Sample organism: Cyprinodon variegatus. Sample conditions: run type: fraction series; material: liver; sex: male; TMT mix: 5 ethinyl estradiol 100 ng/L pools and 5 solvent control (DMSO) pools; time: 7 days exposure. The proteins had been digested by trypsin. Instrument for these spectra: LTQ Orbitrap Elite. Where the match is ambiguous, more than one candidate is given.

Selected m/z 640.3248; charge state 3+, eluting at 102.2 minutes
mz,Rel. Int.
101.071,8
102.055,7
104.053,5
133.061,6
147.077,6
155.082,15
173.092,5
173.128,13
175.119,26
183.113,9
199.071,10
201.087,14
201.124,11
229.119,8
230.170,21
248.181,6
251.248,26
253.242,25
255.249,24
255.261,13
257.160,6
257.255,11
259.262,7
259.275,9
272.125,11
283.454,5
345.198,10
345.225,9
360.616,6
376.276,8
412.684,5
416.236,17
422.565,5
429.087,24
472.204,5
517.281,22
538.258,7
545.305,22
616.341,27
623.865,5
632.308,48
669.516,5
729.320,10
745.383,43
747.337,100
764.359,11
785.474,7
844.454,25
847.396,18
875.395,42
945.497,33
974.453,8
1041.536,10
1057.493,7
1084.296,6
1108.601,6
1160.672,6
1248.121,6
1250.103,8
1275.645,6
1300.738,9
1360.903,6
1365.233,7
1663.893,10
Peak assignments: 175.119 is y1 +R | 345.225 is y3 +AV | 545.305 is y5 +AE | 616.341 is y6 +A | 745.383 is y7 +E | 844.454 is y8 +V | 945.497 is y9 +T | 345.198 is b1 +[+229.1629]-D | 416.236 is b2 +A | 517.281 is b3 +T | 632.308 is b4 +D | 747.337 is b5 +D | 875.395 is b6 +Q | 974.453 is b7 +V | 257.160 is y2-NH3 | 729.320 is b5-H2O | 1057.493 is b8-H2O | 847.396 is a6 | 155.082 is internal AT-H2O | 173.092 is internal AT | 173.128 is internal VT-CO | 183.113 is internal VT-H2O | 201.087 is internal EA | 201.124 is internal VT | 229.119 is internal VE | 272.125 is internal EAA | 101.071 is imm(Q) | 102.055 is imm(E) | 230.170 is intact tag
ID: [+229.1629]-DATDDQVTVEAAEAVR (prob. 99%)
Calculated monoisotopic mass: 1917.9483 Da; Cleavages seen: 13 of 15; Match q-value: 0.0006; Protein: Isocitrate dehydrogenase [NADP] (A0A3Q2C9H4); Protein positions: 50-65; Precursor neutral mass: 1917.953 Da